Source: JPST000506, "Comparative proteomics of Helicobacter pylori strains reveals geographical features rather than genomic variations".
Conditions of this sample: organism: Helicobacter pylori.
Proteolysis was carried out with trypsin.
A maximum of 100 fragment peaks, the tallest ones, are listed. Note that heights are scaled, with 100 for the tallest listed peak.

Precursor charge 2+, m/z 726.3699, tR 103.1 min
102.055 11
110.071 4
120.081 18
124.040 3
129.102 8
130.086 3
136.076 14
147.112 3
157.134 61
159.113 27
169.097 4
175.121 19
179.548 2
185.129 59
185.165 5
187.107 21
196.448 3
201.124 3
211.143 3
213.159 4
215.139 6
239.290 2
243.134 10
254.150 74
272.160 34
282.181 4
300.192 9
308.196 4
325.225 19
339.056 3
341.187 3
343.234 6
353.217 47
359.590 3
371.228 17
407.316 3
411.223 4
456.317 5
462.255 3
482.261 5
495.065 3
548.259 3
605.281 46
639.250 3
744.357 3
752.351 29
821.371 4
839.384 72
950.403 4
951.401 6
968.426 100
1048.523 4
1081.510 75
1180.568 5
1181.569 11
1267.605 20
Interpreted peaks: y1 +R (175.121), y4 +NC[+57.0215]V (548.259), y5 +G (605.281), y6 +F (752.351), y7 +S (839.384), y8 +E (968.426), y9 +I (1081.510), y10 +V (1180.568), y11 +S (1267.605), b2 +AL (185.129), b3 +S (272.160), b4 +V (371.228), y7-H2O (821.371), y8-NH3 (951.401), b3-H2O (254.150), b4-H2O (353.217), a2 (157.134), a4 (343.234), SV-CO internal (159.113), SV-H2O internal (169.097), VI-CO internal (185.165), SV internal (187.107), LS internal (201.124), VI internal (213.159), IE-CO internal (215.139), IE internal (243.134), LSV-H2O internal (282.181), LSV internal (300.192), imm E (102.055), imm F (120.081)
Top hit: ALSVIESFGNC[+57.0215]VR (99%)
Mods: carbamidomethylation on C11
Elemental formula: C62H102N18O20S
Monoisotopic mass: 1450.7238 Da
Explained intensity: 87%
Backbone bonds with an ion: 9 of 12
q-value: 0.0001
Protein: Pyrroline-5-carboxylate reductase (proC, O25773)
Residues: 140-152
Precursor neutral mass: 1450.725 Da
Order not fixed by the main ion series: A1-L2, N10-V12